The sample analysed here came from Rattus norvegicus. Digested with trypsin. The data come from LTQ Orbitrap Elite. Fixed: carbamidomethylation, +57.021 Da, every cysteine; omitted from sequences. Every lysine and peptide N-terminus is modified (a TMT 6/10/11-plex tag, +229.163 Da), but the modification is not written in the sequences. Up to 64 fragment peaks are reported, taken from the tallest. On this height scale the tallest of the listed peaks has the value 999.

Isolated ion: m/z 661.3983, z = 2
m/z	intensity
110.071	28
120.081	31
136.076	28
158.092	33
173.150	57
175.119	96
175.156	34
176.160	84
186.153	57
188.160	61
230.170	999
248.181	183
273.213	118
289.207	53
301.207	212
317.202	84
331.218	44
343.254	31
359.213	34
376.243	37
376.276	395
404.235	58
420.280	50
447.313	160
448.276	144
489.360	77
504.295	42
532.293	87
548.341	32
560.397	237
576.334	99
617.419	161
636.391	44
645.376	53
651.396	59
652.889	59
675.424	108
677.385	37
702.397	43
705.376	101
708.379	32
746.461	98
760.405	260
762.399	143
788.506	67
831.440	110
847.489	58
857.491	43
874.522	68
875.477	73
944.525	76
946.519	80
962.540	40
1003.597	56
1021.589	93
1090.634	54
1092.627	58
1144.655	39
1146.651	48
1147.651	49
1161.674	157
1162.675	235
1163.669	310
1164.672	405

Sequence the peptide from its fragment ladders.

Taking the precursor at m/z 661.3983 with its charge of 2+, we get a neutral mass of 1320.782 Da.

Reading from the C-terminal end, the y series starts at water plus a proton (19.018):
y1 376.276: +357.258 = K(+229.16)
y2 447.313: +71.037 = A
y3 560.397: +113.084 = L/I
y4 617.419: +57.022 = G
y5 746.461: +129.042 = E
y6 874.522: +128.061 = Q
y7 1021.589: +147.067 = F
Delta (MH+ - last y): 300.20 = A with the terminal +229.16

Beginning at a proton (1.007), read the b ions from the N-terminus:
b1 301.207: +300.200 = A with the terminal +229.16
b2 448.276: +147.069 = F
b3 576.334: +128.058 = Q
b4 705.376: +129.042 = E
b5 762.399: +57.023 = G
b6 875.477: +113.078 = L/I
b7 946.519: +71.042 = A
Mass difference, last b ion to MH+ minus H2O: 357.26 = K(+229.16)

The sequence assigned to this spectrum is AFQEGIAK, and its computed mass is 1320.781 Da. The masses do not tell L from I, so that choice is not read from the ladders.

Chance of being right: 0.99
Labelled peaks:
  120.08 imm F
  230.17 whole tag
  273.21 a1
  301.21 b1
  376.28 y1
  420.28 a2
  447.31 y2
  448.28 b2
  548.34 a3
  560.40 y3
  576.33 b3
  617.42 y4
  652.89 parent-NH3++
  677.39 a4
  705.38 b4
  746.46 y5
  762.40 b5
  847.49 a6
  857.49 y6-NH3
  874.52 y6
  875.48 b6
  946.52 b7
  1021.59 y7